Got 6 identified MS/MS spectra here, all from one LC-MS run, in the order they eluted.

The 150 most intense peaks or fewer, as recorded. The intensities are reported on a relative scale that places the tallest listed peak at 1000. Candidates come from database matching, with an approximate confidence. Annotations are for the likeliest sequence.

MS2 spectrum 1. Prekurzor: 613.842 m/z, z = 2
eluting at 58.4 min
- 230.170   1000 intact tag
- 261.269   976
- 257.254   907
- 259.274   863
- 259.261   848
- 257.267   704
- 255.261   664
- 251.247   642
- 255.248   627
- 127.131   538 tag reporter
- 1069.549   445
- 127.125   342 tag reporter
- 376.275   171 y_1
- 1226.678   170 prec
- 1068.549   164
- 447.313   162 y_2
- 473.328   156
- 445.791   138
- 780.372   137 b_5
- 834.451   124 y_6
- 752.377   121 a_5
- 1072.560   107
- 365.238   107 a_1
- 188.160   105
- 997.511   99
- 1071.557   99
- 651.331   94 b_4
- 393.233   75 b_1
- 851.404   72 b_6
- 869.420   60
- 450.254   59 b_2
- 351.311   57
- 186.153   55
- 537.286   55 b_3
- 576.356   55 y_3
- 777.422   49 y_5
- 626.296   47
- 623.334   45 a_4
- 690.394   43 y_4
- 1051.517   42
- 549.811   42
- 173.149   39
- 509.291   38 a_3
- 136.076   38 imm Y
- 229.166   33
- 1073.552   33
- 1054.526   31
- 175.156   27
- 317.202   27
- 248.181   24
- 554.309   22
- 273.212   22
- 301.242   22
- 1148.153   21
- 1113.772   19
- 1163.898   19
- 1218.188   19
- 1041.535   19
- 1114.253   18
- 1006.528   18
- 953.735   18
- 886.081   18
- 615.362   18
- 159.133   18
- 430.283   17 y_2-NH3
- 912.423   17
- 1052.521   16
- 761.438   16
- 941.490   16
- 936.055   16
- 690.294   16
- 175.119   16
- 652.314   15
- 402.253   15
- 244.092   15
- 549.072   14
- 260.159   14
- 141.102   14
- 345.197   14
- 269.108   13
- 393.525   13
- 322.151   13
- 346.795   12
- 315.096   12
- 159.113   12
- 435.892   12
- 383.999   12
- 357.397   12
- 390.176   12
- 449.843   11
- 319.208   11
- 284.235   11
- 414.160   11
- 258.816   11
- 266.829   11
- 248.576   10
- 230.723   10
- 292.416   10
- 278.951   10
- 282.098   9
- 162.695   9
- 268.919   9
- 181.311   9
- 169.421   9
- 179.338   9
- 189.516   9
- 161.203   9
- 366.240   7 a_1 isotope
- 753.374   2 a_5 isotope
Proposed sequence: [TMT6plex]-YGSNEAK[TMT6plex], fairly confident
Share of listed intensity explained: 28%

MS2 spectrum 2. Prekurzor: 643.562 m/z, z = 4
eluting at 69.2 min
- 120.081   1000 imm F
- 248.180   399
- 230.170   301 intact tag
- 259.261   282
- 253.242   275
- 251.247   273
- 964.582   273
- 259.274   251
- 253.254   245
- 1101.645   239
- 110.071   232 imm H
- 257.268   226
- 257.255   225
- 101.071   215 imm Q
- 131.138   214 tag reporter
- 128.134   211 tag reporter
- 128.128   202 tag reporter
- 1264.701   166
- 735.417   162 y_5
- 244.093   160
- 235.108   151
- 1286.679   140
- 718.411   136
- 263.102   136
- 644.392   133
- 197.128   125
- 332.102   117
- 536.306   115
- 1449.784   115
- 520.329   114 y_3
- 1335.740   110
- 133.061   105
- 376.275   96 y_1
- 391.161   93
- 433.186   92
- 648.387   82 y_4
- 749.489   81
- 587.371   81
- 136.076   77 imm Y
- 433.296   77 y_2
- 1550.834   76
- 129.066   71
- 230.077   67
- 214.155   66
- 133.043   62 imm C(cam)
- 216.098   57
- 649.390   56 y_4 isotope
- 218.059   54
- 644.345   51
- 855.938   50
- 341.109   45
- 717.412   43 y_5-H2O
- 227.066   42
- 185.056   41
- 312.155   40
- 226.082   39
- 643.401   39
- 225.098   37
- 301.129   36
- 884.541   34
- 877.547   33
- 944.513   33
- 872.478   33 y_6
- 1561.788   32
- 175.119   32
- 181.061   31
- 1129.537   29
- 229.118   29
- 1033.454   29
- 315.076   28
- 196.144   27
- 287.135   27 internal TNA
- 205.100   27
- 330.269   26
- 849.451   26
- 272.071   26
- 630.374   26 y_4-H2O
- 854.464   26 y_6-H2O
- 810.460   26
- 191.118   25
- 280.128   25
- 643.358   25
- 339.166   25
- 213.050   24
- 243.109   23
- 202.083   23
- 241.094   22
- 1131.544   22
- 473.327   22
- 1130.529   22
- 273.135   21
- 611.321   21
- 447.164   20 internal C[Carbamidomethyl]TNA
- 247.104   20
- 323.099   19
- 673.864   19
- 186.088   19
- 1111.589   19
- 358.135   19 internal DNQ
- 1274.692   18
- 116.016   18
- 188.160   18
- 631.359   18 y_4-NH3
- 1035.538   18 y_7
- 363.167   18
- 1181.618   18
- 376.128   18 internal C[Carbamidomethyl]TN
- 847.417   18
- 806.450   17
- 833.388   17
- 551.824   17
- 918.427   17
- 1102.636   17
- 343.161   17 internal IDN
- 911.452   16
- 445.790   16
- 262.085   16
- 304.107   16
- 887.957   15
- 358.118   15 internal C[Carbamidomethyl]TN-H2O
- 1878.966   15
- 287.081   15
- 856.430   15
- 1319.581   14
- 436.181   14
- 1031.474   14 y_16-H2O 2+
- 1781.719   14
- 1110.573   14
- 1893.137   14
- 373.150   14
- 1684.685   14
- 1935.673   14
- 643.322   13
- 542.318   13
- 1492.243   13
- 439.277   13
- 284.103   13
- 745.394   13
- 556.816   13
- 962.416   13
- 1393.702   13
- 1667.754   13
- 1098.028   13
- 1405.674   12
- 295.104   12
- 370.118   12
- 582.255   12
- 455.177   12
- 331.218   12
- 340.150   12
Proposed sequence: [TMT6plex]-FDQIDNQC[Carbamidomethyl]TNAYHSQSGK[TMT6plex], fairly confident
Share of listed intensity explained: 32%; Source protein: Uncharacterized protein (MGAL_10B060635, A0A8B6GB76); Taxon: Mytilus galloprovincialis

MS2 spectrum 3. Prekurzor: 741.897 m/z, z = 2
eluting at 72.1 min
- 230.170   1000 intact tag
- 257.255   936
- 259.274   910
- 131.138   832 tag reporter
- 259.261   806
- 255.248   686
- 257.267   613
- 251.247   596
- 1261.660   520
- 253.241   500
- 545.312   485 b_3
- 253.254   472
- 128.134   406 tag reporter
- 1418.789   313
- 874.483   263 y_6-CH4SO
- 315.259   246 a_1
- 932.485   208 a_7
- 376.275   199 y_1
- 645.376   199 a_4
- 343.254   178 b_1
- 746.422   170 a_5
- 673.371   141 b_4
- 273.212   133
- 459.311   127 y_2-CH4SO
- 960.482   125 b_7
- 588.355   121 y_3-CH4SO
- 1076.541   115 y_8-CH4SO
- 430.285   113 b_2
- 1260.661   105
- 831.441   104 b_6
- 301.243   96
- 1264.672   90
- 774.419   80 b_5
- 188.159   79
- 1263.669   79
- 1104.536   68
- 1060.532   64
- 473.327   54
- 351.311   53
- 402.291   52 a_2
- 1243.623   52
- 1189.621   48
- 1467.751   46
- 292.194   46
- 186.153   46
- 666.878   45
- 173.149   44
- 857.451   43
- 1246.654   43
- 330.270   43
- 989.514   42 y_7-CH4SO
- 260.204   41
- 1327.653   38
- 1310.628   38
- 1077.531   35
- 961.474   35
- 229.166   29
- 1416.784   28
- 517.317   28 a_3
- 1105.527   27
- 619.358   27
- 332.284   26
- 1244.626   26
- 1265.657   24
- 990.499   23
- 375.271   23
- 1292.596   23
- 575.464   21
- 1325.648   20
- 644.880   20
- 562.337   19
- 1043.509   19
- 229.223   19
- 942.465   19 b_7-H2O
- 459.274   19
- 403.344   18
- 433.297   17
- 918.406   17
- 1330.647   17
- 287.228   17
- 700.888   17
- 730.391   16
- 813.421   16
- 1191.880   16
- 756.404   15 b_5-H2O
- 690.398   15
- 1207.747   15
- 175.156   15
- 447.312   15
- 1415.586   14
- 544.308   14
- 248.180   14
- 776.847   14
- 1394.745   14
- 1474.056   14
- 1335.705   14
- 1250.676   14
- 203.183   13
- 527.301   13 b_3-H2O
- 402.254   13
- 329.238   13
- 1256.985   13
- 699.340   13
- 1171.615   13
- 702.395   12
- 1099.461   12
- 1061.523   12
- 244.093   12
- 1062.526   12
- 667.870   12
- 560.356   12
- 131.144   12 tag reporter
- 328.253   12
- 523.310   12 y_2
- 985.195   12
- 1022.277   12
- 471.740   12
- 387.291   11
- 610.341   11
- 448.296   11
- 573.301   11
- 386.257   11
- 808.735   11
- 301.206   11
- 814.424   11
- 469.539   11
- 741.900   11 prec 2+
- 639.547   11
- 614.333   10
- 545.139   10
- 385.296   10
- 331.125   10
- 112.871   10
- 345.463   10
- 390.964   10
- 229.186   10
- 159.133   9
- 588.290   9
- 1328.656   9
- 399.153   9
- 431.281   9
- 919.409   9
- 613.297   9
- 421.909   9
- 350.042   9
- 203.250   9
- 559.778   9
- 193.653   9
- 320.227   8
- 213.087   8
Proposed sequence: [TMT6plex]-LSDQTGEM[Oxidation]K[TMT6plex], fairly confident
Share of listed intensity explained: 37%; Source protein: Actin-modulator (MGAL_10B052904, A0A8B6HHG6); Taxon: Mytilus galloprovincialis

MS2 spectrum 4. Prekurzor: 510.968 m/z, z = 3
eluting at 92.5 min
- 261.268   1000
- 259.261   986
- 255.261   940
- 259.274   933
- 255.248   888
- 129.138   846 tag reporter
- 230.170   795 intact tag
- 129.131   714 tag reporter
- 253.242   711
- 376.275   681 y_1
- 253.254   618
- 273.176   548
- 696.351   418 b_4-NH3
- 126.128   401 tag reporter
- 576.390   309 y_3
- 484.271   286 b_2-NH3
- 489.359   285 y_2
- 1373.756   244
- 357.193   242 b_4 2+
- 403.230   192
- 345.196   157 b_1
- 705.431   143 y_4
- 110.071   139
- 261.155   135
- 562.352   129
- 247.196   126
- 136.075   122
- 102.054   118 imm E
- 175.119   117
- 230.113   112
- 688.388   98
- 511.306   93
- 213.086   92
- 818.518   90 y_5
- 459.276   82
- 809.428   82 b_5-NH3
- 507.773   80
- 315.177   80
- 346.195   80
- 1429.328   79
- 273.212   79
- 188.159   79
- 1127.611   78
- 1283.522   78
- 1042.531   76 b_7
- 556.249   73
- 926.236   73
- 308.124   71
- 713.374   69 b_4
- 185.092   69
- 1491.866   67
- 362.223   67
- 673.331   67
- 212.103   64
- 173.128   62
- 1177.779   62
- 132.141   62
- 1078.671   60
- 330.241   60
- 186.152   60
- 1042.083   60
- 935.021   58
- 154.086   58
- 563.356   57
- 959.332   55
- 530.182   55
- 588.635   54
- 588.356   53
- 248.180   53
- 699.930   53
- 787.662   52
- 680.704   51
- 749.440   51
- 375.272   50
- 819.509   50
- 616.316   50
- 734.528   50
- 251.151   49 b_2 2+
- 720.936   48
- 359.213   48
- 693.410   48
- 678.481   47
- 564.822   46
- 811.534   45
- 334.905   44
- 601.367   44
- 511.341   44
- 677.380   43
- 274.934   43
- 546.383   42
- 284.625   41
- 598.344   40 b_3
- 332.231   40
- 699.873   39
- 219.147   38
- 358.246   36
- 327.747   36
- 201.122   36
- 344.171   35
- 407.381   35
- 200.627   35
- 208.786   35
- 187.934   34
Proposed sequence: [TMT6plex]-DRPDLESLK[TMT6plex], confident
Share of listed intensity explained: 33%; Source protein: Enoyl-[acyl-carrier-protein] reductase, mitochondrial (MGAL_10B024490, A0A8B6ETE7); Taxon: Mytilus galloprovincialis

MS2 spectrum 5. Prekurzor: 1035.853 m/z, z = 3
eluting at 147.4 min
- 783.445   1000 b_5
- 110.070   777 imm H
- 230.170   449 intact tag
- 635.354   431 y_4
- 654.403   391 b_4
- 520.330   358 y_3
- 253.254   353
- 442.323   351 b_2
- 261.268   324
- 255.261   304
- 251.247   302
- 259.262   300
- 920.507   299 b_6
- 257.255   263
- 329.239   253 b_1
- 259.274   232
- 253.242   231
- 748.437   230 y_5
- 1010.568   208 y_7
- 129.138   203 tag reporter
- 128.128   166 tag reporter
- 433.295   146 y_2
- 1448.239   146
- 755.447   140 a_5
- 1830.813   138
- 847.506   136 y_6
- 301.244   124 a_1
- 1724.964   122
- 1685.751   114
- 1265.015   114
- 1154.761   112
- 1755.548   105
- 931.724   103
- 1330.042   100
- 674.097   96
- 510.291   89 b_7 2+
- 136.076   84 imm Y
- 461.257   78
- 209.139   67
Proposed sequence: [TMT6plex]-VLPDEHVIDQGDDGDNFYVIDSGK[TMT6plex], confident
Share of listed intensity explained: 62%; Source protein: cAMP-dependent protein kinase type II regulatory subunit (MGAL_10B090959, A0A8B6D8K5); Taxon: Mytilus galloprovincialis

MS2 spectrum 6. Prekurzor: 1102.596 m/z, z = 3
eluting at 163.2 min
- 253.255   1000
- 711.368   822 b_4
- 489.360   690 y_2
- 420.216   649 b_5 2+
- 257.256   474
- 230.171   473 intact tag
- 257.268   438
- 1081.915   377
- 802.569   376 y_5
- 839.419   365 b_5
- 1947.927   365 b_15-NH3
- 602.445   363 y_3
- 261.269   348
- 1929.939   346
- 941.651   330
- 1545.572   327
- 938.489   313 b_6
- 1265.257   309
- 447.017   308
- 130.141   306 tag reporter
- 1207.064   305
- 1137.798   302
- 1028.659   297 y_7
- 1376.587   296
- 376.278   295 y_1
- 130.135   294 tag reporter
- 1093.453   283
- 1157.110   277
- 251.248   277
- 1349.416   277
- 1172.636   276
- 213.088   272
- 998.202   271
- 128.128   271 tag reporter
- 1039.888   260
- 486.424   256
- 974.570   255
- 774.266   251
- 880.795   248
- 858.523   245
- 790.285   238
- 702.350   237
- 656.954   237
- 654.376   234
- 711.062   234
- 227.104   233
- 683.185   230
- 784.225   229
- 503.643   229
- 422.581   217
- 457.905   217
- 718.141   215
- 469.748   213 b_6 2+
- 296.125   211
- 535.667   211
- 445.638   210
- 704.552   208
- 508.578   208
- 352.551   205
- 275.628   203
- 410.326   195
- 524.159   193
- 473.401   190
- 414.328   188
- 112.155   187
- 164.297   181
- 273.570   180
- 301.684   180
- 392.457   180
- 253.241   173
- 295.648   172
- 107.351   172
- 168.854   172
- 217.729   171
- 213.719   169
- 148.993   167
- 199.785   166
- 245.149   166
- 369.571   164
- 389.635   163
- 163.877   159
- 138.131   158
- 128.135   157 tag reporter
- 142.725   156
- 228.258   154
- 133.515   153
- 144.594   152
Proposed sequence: [TMT6plex]-QESHQVVVDIDDLEQPDTPESLLLK[TMT6plex], fairly confident
Share of listed intensity explained: 27%; Source protein: Eukaryotic translation initiation factor 3 subunit A (MGAL_10B047468, A0A8B6EYI6); Taxon: Mytilus galloprovincialis

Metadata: Sample: Mytilus galloprovincialis. Recorded for this sample: material: oocytes; multiplexed conditions: seawater control, DMSO 1.5 M, ethylene glycol 1.5 M, each cryoprotectant with flash freezing or monitored slow freezing; fraction: 3. Proteolysis: trypsin. Data acquired on LTQ Orbitrap Elite.